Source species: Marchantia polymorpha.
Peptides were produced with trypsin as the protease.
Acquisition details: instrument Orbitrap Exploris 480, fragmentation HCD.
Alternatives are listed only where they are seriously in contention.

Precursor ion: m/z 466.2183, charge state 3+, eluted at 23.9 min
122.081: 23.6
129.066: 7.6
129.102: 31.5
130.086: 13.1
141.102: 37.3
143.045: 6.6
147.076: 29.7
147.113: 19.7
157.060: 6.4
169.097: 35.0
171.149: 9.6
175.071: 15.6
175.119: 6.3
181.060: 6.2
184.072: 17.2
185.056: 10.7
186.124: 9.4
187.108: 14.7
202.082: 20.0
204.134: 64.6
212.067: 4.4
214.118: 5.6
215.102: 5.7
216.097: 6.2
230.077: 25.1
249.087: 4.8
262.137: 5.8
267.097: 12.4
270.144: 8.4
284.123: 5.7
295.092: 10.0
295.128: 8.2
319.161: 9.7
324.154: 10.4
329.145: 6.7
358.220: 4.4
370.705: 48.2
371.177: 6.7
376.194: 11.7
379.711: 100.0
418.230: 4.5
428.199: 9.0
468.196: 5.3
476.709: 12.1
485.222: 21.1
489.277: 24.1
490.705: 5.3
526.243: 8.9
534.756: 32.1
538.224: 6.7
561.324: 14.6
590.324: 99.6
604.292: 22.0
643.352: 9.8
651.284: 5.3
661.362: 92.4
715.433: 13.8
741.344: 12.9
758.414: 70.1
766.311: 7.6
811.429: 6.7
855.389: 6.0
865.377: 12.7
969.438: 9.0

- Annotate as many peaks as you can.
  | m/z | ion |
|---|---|
| 147.113 | y1 |
| 204.134 | y2 |
| 319.161 | y3 |
| 418.230 | y4 |
| 604.292 | y6 |
| 371.177 | y7++ |
| 855.389 | y8 |
| 428.199 | y8++ |
| 969.438 | y9 |
| 485.222 | y9++ |
| 534.756 | y10++ |
| 230.077 | b2 |
| 329.145 | b3 |
| 129.102 | y1-H2O |
| 130.086 | y1-NH3 |
| 186.124 | y2-H2O |
| 187.108 | y2-NH3 |
| 476.709 | y9-NH3++ |
| 526.243 | y10-NH3++ |
| 212.067 | b2-H2O |
| 202.082 | a2 |

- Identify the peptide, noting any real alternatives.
  NDVVNNHGEVDGK
Certainty: high